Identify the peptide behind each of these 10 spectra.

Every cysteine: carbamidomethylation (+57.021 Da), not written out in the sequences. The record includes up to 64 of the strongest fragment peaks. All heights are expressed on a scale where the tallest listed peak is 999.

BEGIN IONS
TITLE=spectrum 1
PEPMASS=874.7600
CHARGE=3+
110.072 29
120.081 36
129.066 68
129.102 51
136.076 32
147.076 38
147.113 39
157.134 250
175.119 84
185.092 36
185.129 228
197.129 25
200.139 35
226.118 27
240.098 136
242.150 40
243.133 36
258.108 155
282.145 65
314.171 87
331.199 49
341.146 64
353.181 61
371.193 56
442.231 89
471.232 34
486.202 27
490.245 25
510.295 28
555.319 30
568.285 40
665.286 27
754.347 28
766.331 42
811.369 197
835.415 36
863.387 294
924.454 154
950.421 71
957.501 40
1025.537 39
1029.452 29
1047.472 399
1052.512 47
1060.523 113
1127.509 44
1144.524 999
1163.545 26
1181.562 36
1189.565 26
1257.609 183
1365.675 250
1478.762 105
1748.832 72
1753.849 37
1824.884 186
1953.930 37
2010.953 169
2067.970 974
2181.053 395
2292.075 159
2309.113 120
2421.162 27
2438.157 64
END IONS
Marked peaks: 175.119 y1 +R; 665.286 y5; 766.331 y6 +T; 863.387 y7 +P; 950.421 y8 +S; 1047.472 y9 +P; 1144.524 y10 +P; 1257.609 y11 +L; 1753.849 y15; 1824.884 y16 +A; 1953.930 y17 +E; 2010.953 y18 +G; 2067.970 y19 +G; 2181.053 y20 +L; 2309.113 y21 +Q; 2438.157 y22 +E; 185.129 b2 +AL; 314.171 b3 +E; 442.231 b4 +Q; 555.319 b5 +L; 1025.537 b10; 1365.675 b13 +PQD; 1478.762 b14 +L; 1029.452 y9-H2O; 2292.075 y21-NH3; 157.134 a2; 185.092 internal-PS; 226.118 internal-PQ; 240.098 internal-EQ-H2O; 242.150 internal-QL; 243.133 internal-LE; 258.108 internal-EQ; 282.145 internal-PPS; 341.146 internal-PQD; 353.181 internal-LEQ-H2O; 371.193 internal-LEQ
Plausible peptides:
#1 ALEQLGGEARPQDLPPSPTAVCCR (99%)
Calculated mass: 2621.2690 Da | Order not fixed by the main ion series: A1-L2, P11-D13, A20-C23

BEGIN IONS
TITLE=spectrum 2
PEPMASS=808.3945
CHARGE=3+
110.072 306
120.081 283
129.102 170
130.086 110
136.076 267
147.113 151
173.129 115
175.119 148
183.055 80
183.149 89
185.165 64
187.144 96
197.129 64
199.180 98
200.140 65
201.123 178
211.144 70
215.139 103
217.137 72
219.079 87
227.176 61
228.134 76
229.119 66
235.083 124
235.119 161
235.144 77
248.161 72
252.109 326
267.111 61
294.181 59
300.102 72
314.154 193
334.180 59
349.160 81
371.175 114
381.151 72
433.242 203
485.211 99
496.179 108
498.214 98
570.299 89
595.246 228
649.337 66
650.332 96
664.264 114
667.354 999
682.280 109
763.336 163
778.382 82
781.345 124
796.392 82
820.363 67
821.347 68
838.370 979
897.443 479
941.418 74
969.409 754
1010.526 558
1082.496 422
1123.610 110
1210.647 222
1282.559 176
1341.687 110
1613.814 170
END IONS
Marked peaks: 147.113 y1 +K; 248.161 y2 +T; 433.242 y4 +NA; 570.299 y5 +H; 667.354 y6 +P; 334.180 y6(2+); 796.392 y7 +E; 897.443 y8 +T; 1010.526 y9 +L; 1123.610 y10 +I; 1210.647 y11 +S; 1341.687 y12 +M; 252.109 b2 +NH; 381.151 b3 +E; 496.179 b4 +D; 595.246 b5 +V; 682.280 b6 +S; 781.345 b7 +V; 838.370 b8 +G; 969.409 b9 +M; 485.211 b9(2+); 1082.496 b10 +L; 129.102 y1-H2O; 130.086 y1-NH3; 649.337 y6-H2O; 650.332 y6-NH3; 778.382 y7-H2O; 235.083 b2-NH3; 664.264 b6-H2O; 763.336 b7-H2O; 820.363 b8-H2O; 821.347 b8-NH3; 1282.559 b12-H2O; 941.418 a9; 173.129 internal-SI-CO; 187.144 internal-LT-CO; 197.129 internal-LT-H2O; 199.180 internal-IL-CO; 201.123 internal-SI; 215.139 internal-LT; 219.079 internal-MS; 227.176 internal-IL; 235.119 internal-PH; 267.111 internal-HE; 349.160 internal-PHN; 110.072 immonium H
Plausible peptides:
#1 NHEDVSVGMLMSILTEPHNATK (98%)
Calculated mass: 2422.1621 Da | Order not fixed by the main ion series: N1-H2, N19-A20

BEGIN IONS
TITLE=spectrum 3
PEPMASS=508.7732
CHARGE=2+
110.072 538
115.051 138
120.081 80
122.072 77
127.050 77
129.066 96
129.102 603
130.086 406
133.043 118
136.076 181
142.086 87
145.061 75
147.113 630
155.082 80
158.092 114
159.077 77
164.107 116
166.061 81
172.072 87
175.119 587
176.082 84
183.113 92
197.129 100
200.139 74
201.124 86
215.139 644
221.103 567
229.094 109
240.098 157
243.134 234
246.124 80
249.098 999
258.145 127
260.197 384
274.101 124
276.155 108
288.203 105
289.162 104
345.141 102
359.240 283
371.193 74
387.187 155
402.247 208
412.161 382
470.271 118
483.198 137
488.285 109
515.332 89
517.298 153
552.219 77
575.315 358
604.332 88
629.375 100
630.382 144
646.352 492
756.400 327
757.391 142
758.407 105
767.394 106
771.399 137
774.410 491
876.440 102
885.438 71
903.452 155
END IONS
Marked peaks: 175.119 y1 +R; 288.203 y2 +L; 359.240 y3 +A; 488.285 y4 +E; 575.315 y5 +S; 646.352 y6 +A; 774.410 y7 +Q; 903.452 y8 +E; 243.134 b2 +LE; 371.193 b3 +Q; 158.092 y1-NH3; 470.271 y4-H2O; 756.400 y7-H2O; 757.391 y7-NH3; 885.438 y8-H2O; 215.139 a2
Plausible peptides:
#1 LEQASEALR (99%)
Calculated mass: 1015.5298 Da | Order not fixed by the main ion series: none

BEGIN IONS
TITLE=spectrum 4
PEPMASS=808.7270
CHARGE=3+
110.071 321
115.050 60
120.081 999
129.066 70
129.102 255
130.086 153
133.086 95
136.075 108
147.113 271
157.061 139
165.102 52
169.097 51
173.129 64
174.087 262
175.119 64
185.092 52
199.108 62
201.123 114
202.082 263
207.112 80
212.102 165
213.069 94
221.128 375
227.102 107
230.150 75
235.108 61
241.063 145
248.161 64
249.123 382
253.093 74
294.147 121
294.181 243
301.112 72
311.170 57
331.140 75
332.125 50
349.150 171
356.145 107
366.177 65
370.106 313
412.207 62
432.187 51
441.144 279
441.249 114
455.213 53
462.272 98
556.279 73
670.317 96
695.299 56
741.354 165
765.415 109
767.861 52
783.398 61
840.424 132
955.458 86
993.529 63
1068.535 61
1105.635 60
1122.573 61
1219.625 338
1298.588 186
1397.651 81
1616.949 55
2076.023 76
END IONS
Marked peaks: 147.113 y1 +K; 294.181 y2 +F; 441.249 y3 +F; 221.128 y3(2+); 556.279 y4 +D; 670.317 y5 +N; 741.354 y6 +A; 840.424 y7 +V; 955.458 y8 +D; 1068.535 y9 +L; 1298.588 y11 +DD; 1397.651 y12 +V; 767.861 y13(2+) +H; 2076.023 y18; 202.082 b2 +NS; 349.150 b3 +F; 129.102 y1-H2O; 130.086 y1-NH3; 331.140 b3-H2O; 332.125 b3-NH3; 432.187 b4-H2O; 174.087 a2; 173.129 internal-TV-CO; 201.123 internal-TV; 207.112 internal-SF-CO; 235.108 internal-SF; 249.123 internal-FT; 253.093 internal-DH; 301.112 internal-AND; 366.177 internal-LDH; 110.071 immonium H; 120.081 immonium F
Plausible peptides:
#1 NSFTVLLDHVDDLDVANDFFK (99%)
Calculated mass: 2423.1645 Da | Order not fixed by the main ion series: N1-S2, T4-D8

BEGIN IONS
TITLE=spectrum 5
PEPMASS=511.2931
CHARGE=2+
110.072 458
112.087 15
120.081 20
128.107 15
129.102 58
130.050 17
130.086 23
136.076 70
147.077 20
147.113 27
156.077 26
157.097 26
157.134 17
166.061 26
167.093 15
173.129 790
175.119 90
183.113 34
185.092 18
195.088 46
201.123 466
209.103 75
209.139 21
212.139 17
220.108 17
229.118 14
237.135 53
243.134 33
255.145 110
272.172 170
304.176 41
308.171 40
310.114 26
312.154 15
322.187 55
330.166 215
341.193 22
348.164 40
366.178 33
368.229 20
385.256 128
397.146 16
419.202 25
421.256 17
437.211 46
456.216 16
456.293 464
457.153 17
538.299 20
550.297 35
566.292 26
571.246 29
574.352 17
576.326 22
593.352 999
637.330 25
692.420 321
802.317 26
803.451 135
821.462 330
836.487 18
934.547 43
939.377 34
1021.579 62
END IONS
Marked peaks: 175.119 y1 +R; 272.172 y2 +P; 385.256 y3 +L; 456.293 y4 +A; 593.352 y5 +H; 692.420 y6 +V; 821.462 y7 +E; 934.547 y8 +L; 201.123 b2 +SL; 330.166 b3 +E; 566.292 b5 +VH; 637.330 b6 +A; 255.145 y2-NH3; 368.229 y3-NH3; 576.326 y5-NH3; 803.451 y7-H2O; 183.113 b2-H2O; 312.154 b3-H2O; 173.129 a2; 538.299 a5; 1021.579 parent; 209.103 internal-HA; 209.139 internal-VH-CO; 229.118 internal-EV; 237.135 internal-VH; 243.134 internal-LE; 308.171 internal-VHA; 322.187 internal-HAL; 348.164 internal-EVH-H2O; 366.178 internal-EVH; 421.256 internal-VHAL; 437.211 internal-EVHA; 110.072 immonium H; 112.087 immonium R-NH3
Plausible peptides:
#1 SLEVHALPR (99%)
Calculated mass: 1020.5716 Da | Order not fixed by the main ion series: none

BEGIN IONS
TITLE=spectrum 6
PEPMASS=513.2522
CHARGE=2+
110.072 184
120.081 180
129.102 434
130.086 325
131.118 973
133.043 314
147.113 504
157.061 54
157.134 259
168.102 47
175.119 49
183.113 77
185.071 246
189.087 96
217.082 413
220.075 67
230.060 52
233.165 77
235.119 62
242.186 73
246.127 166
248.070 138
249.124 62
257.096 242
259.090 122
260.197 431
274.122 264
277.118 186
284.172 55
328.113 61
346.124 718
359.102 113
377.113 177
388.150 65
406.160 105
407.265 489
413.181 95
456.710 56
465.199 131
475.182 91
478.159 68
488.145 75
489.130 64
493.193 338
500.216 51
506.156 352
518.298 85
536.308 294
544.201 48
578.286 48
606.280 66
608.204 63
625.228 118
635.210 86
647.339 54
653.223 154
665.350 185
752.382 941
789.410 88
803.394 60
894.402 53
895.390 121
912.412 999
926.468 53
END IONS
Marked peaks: 147.113 y1 +K; 260.197 y2 +L; 407.265 y3 +F; 536.308 y4 +E; 665.350 y5 +E; 752.382 y6 +S; 912.412 y7 +C; 456.710 y7(2+); 274.122 b2 +IC; 129.102 y1-H2O; 130.086 y1-NH3; 242.186 y2-H2O; 518.298 y4-H2O; 647.339 y5-H2O; 894.402 y7-H2O; 895.390 y7-NH3; 246.127 a2; 189.087 internal-SE-CO; 217.082 internal-SE; 220.075 internal-CS-CO; 230.060 internal-CS-H2O; 248.070 internal-CS; 249.124 internal-EF-CO; 259.090 internal-EE; 277.118 internal-EF; 328.113 internal-SEE-H2O; 346.124 internal-SEE; 359.102 internal-CSE-H2O; 377.113 internal-CSE; 388.150 internal-EEF-H2O; 406.160 internal-EEF; 493.193 internal-SEEF; 506.156 internal-CSEE; 120.081 immonium F; 133.043 immonium C(cam)
Plausible peptides:
#1 ICSEEFLK (99%)
Calculated mass: 1024.4899 Da | Order not fixed by the main ion series: none

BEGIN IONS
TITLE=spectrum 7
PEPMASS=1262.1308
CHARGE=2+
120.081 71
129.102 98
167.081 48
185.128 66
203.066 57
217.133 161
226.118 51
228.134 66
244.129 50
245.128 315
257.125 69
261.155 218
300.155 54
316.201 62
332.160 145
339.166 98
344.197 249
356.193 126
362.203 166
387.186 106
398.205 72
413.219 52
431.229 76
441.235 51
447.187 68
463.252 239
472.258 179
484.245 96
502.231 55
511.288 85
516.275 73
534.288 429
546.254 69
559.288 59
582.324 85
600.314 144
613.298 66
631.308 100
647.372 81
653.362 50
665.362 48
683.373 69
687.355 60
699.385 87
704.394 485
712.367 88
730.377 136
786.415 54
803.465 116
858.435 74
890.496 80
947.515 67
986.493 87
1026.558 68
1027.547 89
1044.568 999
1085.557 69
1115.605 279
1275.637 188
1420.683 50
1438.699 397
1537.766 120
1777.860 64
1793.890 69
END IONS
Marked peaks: 261.155 y2 +NK; 362.203 y3 +T; 463.252 y4 +T; 534.288 y5 +A; 647.372 y6 +I; 704.394 y7 +G; 803.465 y8 +V; 890.496 y9 +S; 947.515 y10 +G; 1044.568 y11 +P; 1115.605 y12 +A; 1275.637 y13 +C; 1438.699 y14 +Y; 1537.766 y15 +V; 1793.890 y17 +QQ; 185.128 b2 +LA; 300.155 b3 +D; 387.186 b4 +S; 631.308 b6 +PF; 730.377 b7 +V; 858.435 b8 +Q; 986.493 b9 +Q; 1085.557 b10 +V; 129.102 y1-H2O; 244.129 y2-NH3; 344.197 y3-H2O; 516.275 y5-H2O; 1026.558 y11-H2O; 1027.547 y11-NH3; 1420.683 y14-H2O; 613.298 b6-H2O; 712.367 b7-H2O; 203.066 internal-DS; 217.133 internal-PF-CO; 226.118 internal-APG; 228.134 internal-VQ; 245.128 internal-PF; 257.125 internal-QQ; 332.160 internal-SPF; 356.193 internal-VQQ; 398.205 internal-PGSVG; 431.229 internal-SPFV; 447.187 internal-DSPF; 472.258 internal-PFVQ; 511.288 internal-PGSVGI; 600.314 internal-PFVQQ; 699.385 internal-PFVQQV; 120.081 immonium F
Plausible peptides:
#1 LADSPFVQQVYCAPGSVGIATTNK (99%)
Calculated mass: 2522.2475 Da | Protein match: Trifunctional purine biosynthetic protein adenosine-3 (LOC118268814, A0A9R0F2U1) | Order not fixed by the main ion series: L1-A2, P5-F6, N23-K24

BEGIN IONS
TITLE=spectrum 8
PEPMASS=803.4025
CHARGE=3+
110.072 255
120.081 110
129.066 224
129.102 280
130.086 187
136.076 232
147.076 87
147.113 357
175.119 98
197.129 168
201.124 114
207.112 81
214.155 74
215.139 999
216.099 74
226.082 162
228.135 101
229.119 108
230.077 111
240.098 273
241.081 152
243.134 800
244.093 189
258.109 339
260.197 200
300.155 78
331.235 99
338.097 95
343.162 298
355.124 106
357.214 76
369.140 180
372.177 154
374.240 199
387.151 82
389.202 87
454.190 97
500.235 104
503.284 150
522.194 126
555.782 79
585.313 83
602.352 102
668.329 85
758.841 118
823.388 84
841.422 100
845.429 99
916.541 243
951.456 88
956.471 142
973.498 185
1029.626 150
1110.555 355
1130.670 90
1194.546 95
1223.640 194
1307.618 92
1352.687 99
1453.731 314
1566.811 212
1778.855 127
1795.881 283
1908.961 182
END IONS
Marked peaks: 147.113 y1 +K; 260.197 y2 +L; 374.240 y3 +N; 503.284 y4 +E; 602.352 y5 +V; 845.429 y7 +NE; 973.498 y8 +Q; 1110.555 y9 +H; 555.782 y9(2+); 1223.640 y10 +L; 1352.687 y11 +E; 1453.731 y12 +T; 1566.811 y13 +L; 841.422 y14(2+) +D; 1795.881 y15 +N; 1908.961 y16 +I; 243.134 b2 +LE; 372.177 b3 +E; 500.235 b4 +Q; 129.102 y1-H2O; 130.086 y1-NH3; 357.214 y3-NH3; 956.471 y8-NH3; 668.329 y11-NH3(2+); 1778.855 y15-NH3; 215.139 a2; 201.124 internal-DL-CO; 216.099 internal-NE-CO; 226.082 internal-NE-H2O; 228.135 internal-IN; 229.119 internal-DL; 230.077 internal-ND; 240.098 internal-EQ-H2O; 244.093 internal-NE; 258.109 internal-EQ; 343.162 internal-IND; 369.140 internal-EEQ-H2O; 387.151 internal-EEQ; 110.072 immonium H
Plausible peptides:
#1 LEEQINDLTELHQNEVENLK (99%)
Calculated mass: 2407.1867 Da | Order not fixed by the main ion series: L1-E2, N14-E15

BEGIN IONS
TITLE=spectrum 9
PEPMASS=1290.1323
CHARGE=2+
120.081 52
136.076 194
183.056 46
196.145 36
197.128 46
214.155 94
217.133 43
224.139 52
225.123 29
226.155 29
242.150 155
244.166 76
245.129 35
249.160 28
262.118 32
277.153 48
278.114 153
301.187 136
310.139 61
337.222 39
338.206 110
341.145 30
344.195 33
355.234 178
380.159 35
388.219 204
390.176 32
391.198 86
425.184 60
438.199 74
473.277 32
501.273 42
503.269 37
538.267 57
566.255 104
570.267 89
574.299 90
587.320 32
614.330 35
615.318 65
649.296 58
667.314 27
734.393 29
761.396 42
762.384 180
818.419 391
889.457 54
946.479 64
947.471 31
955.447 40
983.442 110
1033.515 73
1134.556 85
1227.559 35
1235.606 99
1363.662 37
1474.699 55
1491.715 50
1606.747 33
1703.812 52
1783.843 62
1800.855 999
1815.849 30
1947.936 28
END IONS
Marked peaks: 244.166 y2 +PK; 301.187 y3 +G; 388.219 y4 +S; 574.299 y5 +W; 818.419 y7 +PF; 889.457 y8 +A; 946.479 y9 +G; 1033.515 y10 +S; 1134.556 y11 +T; 1235.606 y12 +T; 1363.662 y13 +Q; 1491.715 y14 +Q; 1606.747 y15 +D; 1703.812 y16 +P; 1800.855 y17 +P; 1947.936 y18 +F; 242.150 b2 +QL; 355.234 b3 +L; 226.155 y2-H2O; 1474.699 y14-NH3; 1783.843 y17-NH3; 224.139 b2-H2O; 225.123 b2-NH3; 337.222 b3-H2O; 338.206 b3-NH3; 501.273 b4-NH3; 614.330 b5-H2O; 615.318 b5-NH3; 761.396 b6-H2O; 762.384 b6-NH3; 214.155 a2; 217.133 internal-FP-CO; 245.129 internal-FP; 249.160 internal-LY-CO; 262.118 internal-NF; 277.153 internal-LY; 278.114 internal-YN; 310.139 internal-PPD; 341.145 internal-PDQ; 391.198 internal-LYN; 425.184 internal-YNF; 438.199 internal-PPDQ; 538.267 internal-LYNF; 566.255 internal-PPDQQ; 120.081 immonium F; 136.076 immonium Y
Plausible peptides:
#1 QLLYNFPPDQQTTSGAPFWSGPK (99%)
Calculated mass: 2578.2492 Da | Protein match: E1 ubiquitin-activating enzyme (LOC118269427, A0A2H1X2R9) | Order not fixed by the main ion series: Q1-L2, Y4-N5, P17-F18, P22-K23

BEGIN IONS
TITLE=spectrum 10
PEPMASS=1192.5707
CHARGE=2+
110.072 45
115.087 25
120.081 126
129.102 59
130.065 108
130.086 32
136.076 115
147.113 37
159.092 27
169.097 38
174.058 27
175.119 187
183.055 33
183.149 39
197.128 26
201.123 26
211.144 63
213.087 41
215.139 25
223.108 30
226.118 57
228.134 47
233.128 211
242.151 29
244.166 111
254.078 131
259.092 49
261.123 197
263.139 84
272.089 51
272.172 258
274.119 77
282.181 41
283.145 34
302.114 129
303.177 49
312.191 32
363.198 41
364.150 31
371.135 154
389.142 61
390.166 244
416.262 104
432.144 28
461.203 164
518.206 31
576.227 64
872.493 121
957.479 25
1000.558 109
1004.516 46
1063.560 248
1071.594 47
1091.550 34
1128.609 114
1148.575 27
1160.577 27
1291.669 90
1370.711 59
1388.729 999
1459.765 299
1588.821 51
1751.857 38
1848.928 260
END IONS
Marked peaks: 175.119 y1 +R; 303.177 y2 +Q; 416.262 y3 +L; 872.493 y8; 1000.558 y9 +Q; 1071.594 y10 +A; 1128.609 y11 +G; 1291.669 y12 +Y; 1388.729 y13 +P; 1459.765 y14 +A; 1588.821 y15 +E; 1751.857 y16 +Y; 1848.928 y17 +P; 302.114 b2 +DW; 389.142 b3 +S; 1370.711 y13-H2O; 371.135 b3-H2O; 518.206 b4-H2O; 274.119 a2; 169.097 internal-AP; 197.128 internal-TI-H2O; 215.139 internal-TI; 233.128 internal-PY-CO; 242.151 internal-LQ; 261.123 internal-PY; 364.150 internal-YEA; 390.166 internal-PYE; 461.203 internal-PYEA; 120.081 immonium F; 136.076 immonium Y; 159.092 immonium W
Plausible peptides:
#1 DWSFPYEAPYGAQGGQTILQR (99%)
Calculated mass: 2383.1233 Da | Order not fixed by the main ion series: D1-W2, G14-I18

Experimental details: Species listed for the study: Spodoptera frugiperda and Trichoplusia ni. Peptides were produced with trypsin as the protease. Where isotope peaks gave a fragment's charge, it was converted to its singly charged m/z.